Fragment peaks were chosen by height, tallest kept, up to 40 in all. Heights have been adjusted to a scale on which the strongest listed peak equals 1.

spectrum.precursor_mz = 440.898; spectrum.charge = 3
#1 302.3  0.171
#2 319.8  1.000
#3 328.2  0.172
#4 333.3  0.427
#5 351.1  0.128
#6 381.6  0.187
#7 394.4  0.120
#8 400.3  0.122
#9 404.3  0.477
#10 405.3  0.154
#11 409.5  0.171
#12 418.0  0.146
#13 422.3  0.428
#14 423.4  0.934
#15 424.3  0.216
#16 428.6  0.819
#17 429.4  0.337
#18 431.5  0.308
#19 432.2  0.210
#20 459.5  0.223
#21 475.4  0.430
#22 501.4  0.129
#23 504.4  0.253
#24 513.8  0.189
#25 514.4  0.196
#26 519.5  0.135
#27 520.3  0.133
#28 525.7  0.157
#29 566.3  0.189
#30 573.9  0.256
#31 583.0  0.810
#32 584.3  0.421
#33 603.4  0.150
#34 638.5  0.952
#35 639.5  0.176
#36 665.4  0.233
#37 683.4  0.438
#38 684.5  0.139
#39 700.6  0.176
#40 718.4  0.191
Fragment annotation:
404.3 → y4
475.4 → y5
638.5 → y6
319.8 → y6++
501.4 → y9++
583.0 → y10++
584.3 → b5
683.4 → b6
459.5 → b8++
566.3 → b5-H2O
665.4 → b6-H2O
333.3 → b6-H2O++
405.3 → y4 iso1
639.5 → y6 iso1
684.5 → b6 iso1
Candidate: GVYYTVYAGSLK
ID confidence: confident, 99%
Measured neutral mass: 1319.672 Da

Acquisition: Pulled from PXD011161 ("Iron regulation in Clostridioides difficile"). The analysed material came from Clostridioides difficile 050-P50-2011. Experimental condition: material: cells (cytoplasmic proteome); genotype: wild type; treatment: high iron; dose: 15 µM iron; time: exponential growth phase; medium: Clostridium difficile minimal medium (CDMM). Proteins were cut into peptides with trypsin. MS/MS on LTQ Orbitrap Elite, fragmentation by CID. Expect fragment mass errors of up to 0.5 m/z.